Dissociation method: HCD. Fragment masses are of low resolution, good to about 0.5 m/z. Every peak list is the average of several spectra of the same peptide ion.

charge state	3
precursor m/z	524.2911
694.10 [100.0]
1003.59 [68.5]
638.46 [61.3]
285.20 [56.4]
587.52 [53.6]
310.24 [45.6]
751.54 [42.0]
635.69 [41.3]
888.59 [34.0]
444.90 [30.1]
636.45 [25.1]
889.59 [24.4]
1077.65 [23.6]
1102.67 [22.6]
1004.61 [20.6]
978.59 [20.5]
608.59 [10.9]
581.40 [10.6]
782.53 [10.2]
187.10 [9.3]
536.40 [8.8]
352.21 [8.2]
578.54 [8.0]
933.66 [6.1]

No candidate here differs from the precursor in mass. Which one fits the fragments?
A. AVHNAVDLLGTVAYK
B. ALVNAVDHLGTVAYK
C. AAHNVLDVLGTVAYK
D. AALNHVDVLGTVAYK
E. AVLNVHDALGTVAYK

Option B. Tally of matched b and y ions: 5 for A, 11 for B, 5 for C, 5 for D and 6 for E.

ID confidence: very high, 99%
Peak assignments:
310.24,y2
444.90,y8++
578.54,y11-H2O++
581.40,y5
587.52,y11++
638.46,y6
694.10,y13++
751.54,y7
888.59,y8
889.59,y8 isotope
933.66,b9
1003.59,y9
1004.61,y9 isotope
1102.67,y10